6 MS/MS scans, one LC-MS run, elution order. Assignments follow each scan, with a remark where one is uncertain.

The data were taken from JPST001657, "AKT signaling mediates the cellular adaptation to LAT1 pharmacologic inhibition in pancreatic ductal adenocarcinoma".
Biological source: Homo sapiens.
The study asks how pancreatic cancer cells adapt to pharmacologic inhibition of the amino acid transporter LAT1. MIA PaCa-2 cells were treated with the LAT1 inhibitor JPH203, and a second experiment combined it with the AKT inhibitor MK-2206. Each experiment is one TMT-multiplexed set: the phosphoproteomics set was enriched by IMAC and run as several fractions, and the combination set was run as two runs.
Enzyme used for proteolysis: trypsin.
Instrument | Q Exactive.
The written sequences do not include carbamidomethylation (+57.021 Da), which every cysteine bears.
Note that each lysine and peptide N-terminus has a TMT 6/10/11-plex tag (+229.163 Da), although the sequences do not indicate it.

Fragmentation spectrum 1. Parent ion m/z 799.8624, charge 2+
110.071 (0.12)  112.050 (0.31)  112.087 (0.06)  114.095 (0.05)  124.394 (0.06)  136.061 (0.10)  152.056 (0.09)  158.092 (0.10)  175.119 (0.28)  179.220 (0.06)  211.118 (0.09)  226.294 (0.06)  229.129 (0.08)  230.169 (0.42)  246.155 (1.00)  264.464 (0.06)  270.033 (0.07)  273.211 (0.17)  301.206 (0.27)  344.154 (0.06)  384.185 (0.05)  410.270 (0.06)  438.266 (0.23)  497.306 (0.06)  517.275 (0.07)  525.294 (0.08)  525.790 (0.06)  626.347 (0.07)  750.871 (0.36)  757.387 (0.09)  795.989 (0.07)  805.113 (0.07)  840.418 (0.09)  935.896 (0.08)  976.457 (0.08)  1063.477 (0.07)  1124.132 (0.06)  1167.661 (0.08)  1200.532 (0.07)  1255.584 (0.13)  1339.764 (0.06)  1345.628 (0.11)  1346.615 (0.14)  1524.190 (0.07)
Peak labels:
175.119  y1 +R
246.155  y2 +A
517.275  y5 +GVD
301.206  b1 +A
438.266  b2 +H
525.294  b3 +S
626.347  b4 +T
757.387  b5 +M
158.092  y1-NH3
229.129  y2-NH3
344.154  y3-NH3
976.457  y10-H3PO4
1063.477  y11-H3PO4
1200.532  y12-H3PO4
840.418  b6-H3PO4
1255.584  b11-H3PO4
273.211  a1
410.270  a2
497.306  a3
750.871  parent-H3PO4 2+
110.071  H immonium
112.087  R-NH3 immonium
230.169  cleaved tag
Sequence: AHSTMT[+79.9663]GSGVDAR
Chance of being right: 0.50
Other possibilities: AHSTMTGS[+79.9663]GVDAR, probability 0.45
Same sequence; the site is what is uncertain.

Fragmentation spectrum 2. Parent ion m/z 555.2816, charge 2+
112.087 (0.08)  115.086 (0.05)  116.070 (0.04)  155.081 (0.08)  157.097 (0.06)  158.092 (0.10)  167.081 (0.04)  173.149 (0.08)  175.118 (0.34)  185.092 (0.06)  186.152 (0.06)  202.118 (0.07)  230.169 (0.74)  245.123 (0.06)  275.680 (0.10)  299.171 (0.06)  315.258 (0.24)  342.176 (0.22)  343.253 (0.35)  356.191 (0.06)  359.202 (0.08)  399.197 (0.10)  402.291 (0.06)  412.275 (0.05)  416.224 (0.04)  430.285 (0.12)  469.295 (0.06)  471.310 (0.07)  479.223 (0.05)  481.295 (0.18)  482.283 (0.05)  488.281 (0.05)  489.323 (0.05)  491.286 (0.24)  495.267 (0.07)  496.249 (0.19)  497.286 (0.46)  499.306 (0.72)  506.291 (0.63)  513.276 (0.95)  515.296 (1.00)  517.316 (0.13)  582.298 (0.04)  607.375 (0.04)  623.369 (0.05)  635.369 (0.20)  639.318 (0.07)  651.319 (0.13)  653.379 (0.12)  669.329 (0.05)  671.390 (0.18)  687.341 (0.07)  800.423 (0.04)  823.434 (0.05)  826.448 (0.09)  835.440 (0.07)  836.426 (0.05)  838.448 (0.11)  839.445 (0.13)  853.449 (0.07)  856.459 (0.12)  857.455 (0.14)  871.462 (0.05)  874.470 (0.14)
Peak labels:
175.118  y1 +R
359.202  y3 +PS
416.224  y4 +G
513.276  y5 +P
343.253  b1 +L
430.285  b2 +S
158.092  y1-NH3
245.123  y2-NH3
342.176  y3-NH3
399.197  y4-NH3
495.267  y5-H2O
496.249  y5-NH3
582.298  y6-H3PO4
669.329  y7-H3PO4
412.275  b2-H2O
499.306  b3-H3PO4
653.379  b5-H3PO4
315.258  a1
402.291  a2
506.291  parent-H3PO4 2+
155.081  int. PG
157.097  int. PS-CO
167.081  int. PS-H2O
185.092  int. PS
112.087  R-NH3 immonium
230.169  cleaved tag
Sequence: LSS[+79.9663]PGPSR
Chance of being right: 0.98
Bond coverage: 6 of 7

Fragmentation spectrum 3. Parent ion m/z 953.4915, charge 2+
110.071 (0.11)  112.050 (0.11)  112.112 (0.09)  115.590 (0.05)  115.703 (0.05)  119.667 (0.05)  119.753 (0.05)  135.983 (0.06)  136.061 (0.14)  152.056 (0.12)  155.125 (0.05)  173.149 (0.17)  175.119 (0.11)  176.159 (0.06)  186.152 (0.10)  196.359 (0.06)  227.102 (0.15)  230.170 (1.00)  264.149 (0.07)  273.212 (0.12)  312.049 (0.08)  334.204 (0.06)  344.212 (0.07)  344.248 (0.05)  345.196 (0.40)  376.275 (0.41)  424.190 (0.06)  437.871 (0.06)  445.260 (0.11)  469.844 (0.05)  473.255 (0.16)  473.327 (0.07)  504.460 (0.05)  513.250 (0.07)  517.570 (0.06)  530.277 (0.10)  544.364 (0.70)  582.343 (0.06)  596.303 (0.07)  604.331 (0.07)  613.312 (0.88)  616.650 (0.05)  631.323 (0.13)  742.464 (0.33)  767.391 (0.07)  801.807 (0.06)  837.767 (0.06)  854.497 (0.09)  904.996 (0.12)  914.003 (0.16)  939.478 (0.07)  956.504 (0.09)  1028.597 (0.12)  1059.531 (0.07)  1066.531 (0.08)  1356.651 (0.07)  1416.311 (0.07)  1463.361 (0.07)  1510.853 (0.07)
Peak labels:
376.275  y1 +K
544.364  y3 +PA
742.464  y5 +PT
345.196  b1 +D
473.255  b2 +Q
530.277  b3 +G
513.250  b3-NH3
613.312  b4-H3PO4
1066.531  b8-H3PO4
445.260  a2
227.102  int. PE
230.170  cleaved tag
Sequence: DQGT[+79.9663]PEVQPTPAK
Chance of being right: 0.95
Bond coverage: 6 of 12

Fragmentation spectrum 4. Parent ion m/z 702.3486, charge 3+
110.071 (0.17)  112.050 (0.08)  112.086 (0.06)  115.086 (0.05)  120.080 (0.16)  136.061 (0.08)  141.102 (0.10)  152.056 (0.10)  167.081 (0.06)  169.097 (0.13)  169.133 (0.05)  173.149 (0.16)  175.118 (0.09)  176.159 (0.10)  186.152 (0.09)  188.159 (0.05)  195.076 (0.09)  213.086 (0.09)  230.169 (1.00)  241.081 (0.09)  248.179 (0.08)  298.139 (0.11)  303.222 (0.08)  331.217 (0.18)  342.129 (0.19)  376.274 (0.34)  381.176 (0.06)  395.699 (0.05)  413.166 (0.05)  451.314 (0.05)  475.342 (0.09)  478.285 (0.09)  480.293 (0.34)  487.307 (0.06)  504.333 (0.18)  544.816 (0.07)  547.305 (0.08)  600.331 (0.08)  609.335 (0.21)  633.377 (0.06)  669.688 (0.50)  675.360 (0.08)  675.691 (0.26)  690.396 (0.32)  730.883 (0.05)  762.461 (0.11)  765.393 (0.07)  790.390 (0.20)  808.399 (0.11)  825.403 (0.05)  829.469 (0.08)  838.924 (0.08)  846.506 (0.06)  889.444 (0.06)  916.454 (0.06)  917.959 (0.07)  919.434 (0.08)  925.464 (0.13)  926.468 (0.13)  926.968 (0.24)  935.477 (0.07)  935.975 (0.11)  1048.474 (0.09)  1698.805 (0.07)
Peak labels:
376.274  y1 +K
504.333  y2 +Q
633.377  y3 +E
690.396  y4 +G
480.293  y6 2+ +LR
544.816  y7 2+ +E
609.335  y8 2+ +E
730.883  y10 2+ +QD
331.217  b1 +T
478.285  b2 +F
487.307  y2-NH3
829.469  y5-NH3
600.331  y8-H2O 2+
765.393  y11-H3PO4 2+
838.924  y12-H3PO4 2+
547.305  b3-H3PO4
675.360  b4-H3PO4
790.390  b5-H3PO4
919.434  b6-H3PO4
1048.474  b7-H3PO4
303.222  a1
669.688  parent-H3PO4 3+
112.086  R-NH3 immonium
120.080  F immonium
230.169  cleaved tag
Sequence: TFS[+79.9663]QDEELRGEQK
Chance of being right: 0.99
Bond coverage: 10 of 12

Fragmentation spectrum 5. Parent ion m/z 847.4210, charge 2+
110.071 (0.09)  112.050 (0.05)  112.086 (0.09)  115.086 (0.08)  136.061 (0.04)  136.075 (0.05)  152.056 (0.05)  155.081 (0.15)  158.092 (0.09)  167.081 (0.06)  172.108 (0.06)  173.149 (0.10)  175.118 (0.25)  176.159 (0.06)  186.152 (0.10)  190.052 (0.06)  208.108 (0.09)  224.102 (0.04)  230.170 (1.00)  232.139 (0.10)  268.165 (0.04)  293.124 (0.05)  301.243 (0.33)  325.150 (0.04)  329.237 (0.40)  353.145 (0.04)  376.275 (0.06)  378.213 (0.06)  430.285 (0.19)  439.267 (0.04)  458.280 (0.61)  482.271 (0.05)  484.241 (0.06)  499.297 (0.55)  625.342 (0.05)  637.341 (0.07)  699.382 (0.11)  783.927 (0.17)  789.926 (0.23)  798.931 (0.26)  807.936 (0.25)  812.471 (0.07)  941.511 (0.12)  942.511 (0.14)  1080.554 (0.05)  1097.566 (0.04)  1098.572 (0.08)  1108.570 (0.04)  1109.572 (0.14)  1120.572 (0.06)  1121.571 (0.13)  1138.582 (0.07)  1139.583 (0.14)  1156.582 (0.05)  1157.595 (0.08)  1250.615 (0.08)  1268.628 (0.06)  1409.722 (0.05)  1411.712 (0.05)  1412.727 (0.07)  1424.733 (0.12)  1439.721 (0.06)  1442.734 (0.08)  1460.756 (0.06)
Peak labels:
175.118  y1 +R
232.139  y2 +G
499.297  y5 +PGL
329.237  b1 +V
458.280  b2 +E
699.382  b5 +PGS
812.471  b6 +L
941.511  b7 +E
158.092  y1-NH3
482.271  y5-NH3
1138.582  y12-H3PO4
1097.566  b9-H3PO4
301.243  a1
430.285  a2
268.165  int. PGL
484.241  int. PGSLE
112.086  R-NH3 immonium
230.170  cleaved tag
Sequence: VEPGSLESS[+79.9663]PGLGR
Chance of being right: 0.85
Other possibilities: VEPGSLES[+79.9663]SPGLGR, probability 0.15
Same sequence; the site is what is uncertain.
Bond coverage: 8 of 13

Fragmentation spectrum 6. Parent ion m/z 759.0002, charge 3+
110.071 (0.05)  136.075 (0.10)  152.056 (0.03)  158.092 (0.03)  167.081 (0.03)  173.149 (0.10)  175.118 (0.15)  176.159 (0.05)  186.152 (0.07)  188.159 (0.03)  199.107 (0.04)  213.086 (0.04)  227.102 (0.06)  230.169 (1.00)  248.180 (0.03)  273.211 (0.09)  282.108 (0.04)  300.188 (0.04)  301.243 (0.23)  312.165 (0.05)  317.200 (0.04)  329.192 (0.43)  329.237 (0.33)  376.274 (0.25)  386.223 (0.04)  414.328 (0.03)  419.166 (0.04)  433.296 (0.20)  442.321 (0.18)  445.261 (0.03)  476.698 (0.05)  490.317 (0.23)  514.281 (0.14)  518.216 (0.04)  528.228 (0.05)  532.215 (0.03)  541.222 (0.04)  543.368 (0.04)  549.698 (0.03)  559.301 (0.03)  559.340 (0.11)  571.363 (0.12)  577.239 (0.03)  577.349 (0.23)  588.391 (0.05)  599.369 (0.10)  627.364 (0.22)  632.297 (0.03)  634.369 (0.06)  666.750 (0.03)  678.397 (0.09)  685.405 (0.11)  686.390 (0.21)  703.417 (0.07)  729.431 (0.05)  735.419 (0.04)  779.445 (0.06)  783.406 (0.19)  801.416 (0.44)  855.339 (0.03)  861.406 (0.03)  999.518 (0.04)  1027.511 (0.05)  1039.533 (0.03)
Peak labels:
376.274  y1 +K
490.317  y2 +N
634.369  y4 +SG
329.237  b1 +V
442.321  b2 +L
301.243  a1
414.328  a2
136.075  Y immonium
230.169  cleaved tag
Sequence: VLPDY[+79.9663]SGWSCS[+79.9663]SGNK
Chance of being right: 0.30
Other possibilities: VLPDYS[+79.9663]GWSCS[+79.9663]SGNK, probability 0.15; VLPDY[+79.9663]SGWS[+79.9663]CSSGNK, probability 0.15; VLPDYSGWS[+79.9663]CS[+79.9663]SGNK, probability 0.10
Same sequence; the site is what is uncertain.